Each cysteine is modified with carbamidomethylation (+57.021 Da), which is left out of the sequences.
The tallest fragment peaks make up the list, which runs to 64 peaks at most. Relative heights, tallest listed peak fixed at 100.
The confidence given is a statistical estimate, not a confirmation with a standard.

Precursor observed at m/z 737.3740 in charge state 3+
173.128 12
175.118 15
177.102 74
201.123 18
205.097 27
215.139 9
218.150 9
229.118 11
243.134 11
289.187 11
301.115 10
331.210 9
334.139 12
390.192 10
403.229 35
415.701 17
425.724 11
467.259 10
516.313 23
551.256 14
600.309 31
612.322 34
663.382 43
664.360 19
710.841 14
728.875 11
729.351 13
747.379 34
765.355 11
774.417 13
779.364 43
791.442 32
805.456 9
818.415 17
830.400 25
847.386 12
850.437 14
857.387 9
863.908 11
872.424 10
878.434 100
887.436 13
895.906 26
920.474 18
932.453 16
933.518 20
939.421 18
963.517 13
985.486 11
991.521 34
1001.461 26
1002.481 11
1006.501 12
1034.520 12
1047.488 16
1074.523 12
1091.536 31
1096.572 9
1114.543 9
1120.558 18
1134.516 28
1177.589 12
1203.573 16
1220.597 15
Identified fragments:
403.229 y3
1001.461 y9
830.400 y7
933.518 b8
415.701 y7 2+
175.118 y1
467.259 b8 2+
1114.543 y10
805.456 b7
1096.572 b9
Assignment: ILHAELQQYLGNPQDSLDR, 0.90
Molecular formula: C96H152N28O32
Theoretical neutral mass: 2209.1127 Da
Precursor error: -5.7 ppm
Share of listed intensity explained: 14%
Neutral mass: 2209.100 Da
Order not shown by the fragments: I1-Q7, G11-N12, P13-S16, L17-D18
Another precursor seems to contribute: LGEHNIDVLEGNEQFINAAK (3+, m/z 737.70): y2 218.150, y3 289.187, y5 516.313, b5 551.256, y6 663.382, b7 779.364, y7 791.442, b8 878.434, y8 920.474, b9 991.521, y9 1034.520, y10 1091.536, b10 1120.558

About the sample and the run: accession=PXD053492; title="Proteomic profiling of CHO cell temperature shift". The sample was prepared from Cricetulus griseus. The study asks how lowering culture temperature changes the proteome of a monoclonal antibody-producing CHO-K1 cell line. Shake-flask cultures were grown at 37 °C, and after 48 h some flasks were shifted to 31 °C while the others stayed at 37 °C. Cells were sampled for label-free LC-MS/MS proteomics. The digesting enzyme was trypsin. The measurements used Orbitrap Eclipse as the mass spectrometer and HCD for fragmentation.